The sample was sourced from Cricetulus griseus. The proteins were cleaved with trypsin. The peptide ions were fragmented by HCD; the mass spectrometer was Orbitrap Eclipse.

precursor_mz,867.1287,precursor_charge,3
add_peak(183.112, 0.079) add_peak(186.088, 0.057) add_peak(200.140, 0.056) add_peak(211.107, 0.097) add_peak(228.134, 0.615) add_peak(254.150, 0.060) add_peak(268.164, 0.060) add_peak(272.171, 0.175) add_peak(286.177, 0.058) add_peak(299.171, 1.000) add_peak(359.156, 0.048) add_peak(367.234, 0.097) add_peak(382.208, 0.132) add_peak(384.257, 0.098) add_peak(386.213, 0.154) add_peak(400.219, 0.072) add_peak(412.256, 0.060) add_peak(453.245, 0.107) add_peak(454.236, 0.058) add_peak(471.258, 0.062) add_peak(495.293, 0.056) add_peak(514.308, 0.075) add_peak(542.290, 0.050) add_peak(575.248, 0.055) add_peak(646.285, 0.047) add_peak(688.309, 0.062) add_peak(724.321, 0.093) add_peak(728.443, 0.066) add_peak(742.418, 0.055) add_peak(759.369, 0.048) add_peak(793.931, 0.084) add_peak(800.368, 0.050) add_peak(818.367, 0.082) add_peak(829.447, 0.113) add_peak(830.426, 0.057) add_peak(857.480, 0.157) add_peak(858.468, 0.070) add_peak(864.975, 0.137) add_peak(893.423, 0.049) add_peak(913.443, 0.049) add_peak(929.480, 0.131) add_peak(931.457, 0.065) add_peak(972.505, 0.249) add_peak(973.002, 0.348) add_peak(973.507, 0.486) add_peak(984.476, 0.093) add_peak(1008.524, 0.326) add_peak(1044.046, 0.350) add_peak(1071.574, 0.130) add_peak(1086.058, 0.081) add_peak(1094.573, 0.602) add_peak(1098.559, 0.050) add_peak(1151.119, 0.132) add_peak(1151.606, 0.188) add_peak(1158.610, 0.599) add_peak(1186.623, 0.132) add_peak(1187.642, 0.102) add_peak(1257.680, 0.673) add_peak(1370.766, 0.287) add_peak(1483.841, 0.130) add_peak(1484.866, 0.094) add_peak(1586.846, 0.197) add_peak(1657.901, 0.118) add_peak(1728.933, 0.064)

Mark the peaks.
186.088: internal-NA
200.140: a2
211.107: b2-NH3
228.134: b2
268.164: internal-ALT-H2O
272.171: y2
286.177: internal-ALT
299.171: b3
359.156: internal-AASE
384.257: a4
386.213: y3
400.219: internal-NALT
412.256: b4
495.293: b5-H2O
514.308: y4
728.443: y6
742.418: b8
793.931: y14++
829.447: y15++
857.480: y7
864.975: y16++
929.480: y17++
972.505: y8
973.002: y18++
973.507: y18++ 13C
1008.524: y19++
1044.046: y20++
1071.574: y9
1086.058: y21-NH3++
1094.573: y21++
1151.119: y22++
1158.610: y10
1186.623: y23++
1257.680: y11
1370.766: y12
1483.841: y13
1586.846: y14
1657.901: y15
1728.933: y16

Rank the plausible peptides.
INALTAASEAACLIVSVDETIKNPR
Assignment confidence: 99%
Also possible: nothing close